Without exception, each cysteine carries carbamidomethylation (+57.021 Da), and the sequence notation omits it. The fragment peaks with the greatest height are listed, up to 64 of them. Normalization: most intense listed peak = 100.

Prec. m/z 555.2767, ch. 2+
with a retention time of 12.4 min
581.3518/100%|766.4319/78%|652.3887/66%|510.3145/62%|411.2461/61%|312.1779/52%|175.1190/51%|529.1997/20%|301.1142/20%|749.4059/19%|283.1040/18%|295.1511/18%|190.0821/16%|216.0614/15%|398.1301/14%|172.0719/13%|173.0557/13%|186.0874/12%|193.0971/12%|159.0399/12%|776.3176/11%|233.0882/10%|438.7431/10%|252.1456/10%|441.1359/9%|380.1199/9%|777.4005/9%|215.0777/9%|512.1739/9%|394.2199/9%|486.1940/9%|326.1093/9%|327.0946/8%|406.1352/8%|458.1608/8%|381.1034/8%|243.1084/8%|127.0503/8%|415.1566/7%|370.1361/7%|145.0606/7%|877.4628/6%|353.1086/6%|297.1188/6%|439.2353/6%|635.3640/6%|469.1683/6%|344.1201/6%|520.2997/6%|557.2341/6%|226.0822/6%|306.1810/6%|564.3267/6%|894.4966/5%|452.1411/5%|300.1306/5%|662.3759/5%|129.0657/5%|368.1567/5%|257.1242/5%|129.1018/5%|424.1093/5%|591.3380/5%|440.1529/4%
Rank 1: [+43.0058]-N[+0.9840]GQNAAVVHR
How sure: near certain
Formula: C44H72N18O16; Monoisotopic mass: 1108.5374 Da; Precursor mass error: +1.3 ppm; Matched intensity: 69%; Cleavages seen: 9 of 9; Source protein: Torsin-1A-interacting protein 1 (TOR1AIP1, Q5JTV8); Residues: 471-480; Observed mass: 1108.539 Da; Residues whose order the peaks leave open: none
Ion assignments:
581.3518/100% y5|766.4319/78% y7|652.3887/66% y6|510.3145/62% y4|411.2461/61% y3|312.1779/52% y2|175.1190/51% y1|529.1997/20% b5|301.1142/20% ?|749.4059/19% y7-NH3|283.1040/18% ?|295.1511/18% y2-NH3|190.0821/16% ?|216.0614/15% b2|398.1301/14% ?|172.0719/13% ?|173.0557/13% ?|186.0874/12% internal GQ|193.0971/12% ?|159.0399/12% b1|776.3176/11% ?|233.0882/10% ?|438.7431/10% ?|252.1456/10% ?|441.1359/9% b4-NH3|380.1199/9% ?|777.4005/9% ?|215.0777/9% ?|512.1739/9% b5-NH3|394.2199/9% y3-NH3|486.1940/9% ?|326.1093/9% b3-H2O|327.0946/8% b3-NH3|406.1352/8% ?|458.1608/8% b4|381.1034/8% ?|243.1084/8% internal QN|127.0503/8% ?|415.1566/7% ?|370.1361/7% ?|145.0606/7% ?|877.4628/6% y8-NH3|353.1086/6% ?|297.1188/6% ?|439.2353/6% y8-NH3++|635.3640/6% y6-NH3|469.1683/6% ?|344.1201/6% b3|520.2997/6% ?|557.2341/6% ?|226.0822/6% ?|306.1810/6% ?|564.3267/6% y5-NH3|894.4966/5% y8|452.1411/5% ?|300.1306/5% internal GQN|662.3759/5% ?|129.0657/5% ?|368.1567/5% ?|257.1242/5% internal NAA|129.1018/5% ?|424.1093/5% ?|591.3380/5% ?|440.1529/4% b4-H2O

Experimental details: Sample species: Homo sapiens. Experimental condition: clinical group: histologically normal; time: adult; material: monocytes; extract: basic reversed-phase peptide fractionation; method: basic reversed-phase fractionation, LTQ Orbitrap Elite; fraction: 08. The protein sample was treated with trypsin for digestion. The peptide ions were fragmented by HCD.